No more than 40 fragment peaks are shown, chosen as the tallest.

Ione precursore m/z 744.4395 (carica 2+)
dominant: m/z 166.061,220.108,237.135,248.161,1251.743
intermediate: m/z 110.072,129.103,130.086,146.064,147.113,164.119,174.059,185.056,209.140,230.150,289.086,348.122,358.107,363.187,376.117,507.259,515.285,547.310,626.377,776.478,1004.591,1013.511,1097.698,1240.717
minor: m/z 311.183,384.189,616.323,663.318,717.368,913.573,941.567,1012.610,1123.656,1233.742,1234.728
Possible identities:
1) VHPGRPIAIALDTK - 0.99
Molecular formula: C67H114N20O18
Calculated mass: 1486.8620 Da
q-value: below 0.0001
Protein: Pyruvate kinase (ace-8, Q7RVA8)
Residues: 86-99
Organism: Neurospora crassa
Order not fixed by the main ion series: V1-H2, P3-R5, P6-I9
Fragment ions: 110.072: immonium H, 129.103: y1-H2O, 130.086: y1-NH3, 147.113: y1, 209.140: a2, 230.150: y2-H2O, 237.135: b2, 248.161: y2, 311.183: int PGR, 363.187: y3, 547.310: b5, 626.377: y12++, 913.573: a9, 941.567: b9, 1012.610: b10, 1233.742: y12-H2O, 1234.728: y12-NH3, 1240.717: b12, 1251.743: y12

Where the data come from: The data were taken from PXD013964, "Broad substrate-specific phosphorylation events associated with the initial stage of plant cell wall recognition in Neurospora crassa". The sample comes from Neurospora crassa. Conditions of this sample: strain: FGSC 2489; genotype: wild type; medium: Vogel's salts, pre-grown on 2% sucrose; treatment: D-galacturonic acid + L-rhamnose; dose: 1 mM each; time: 2 minute. The proteins underwent trypsin digestion. The spectra were recorded on Q Exactive.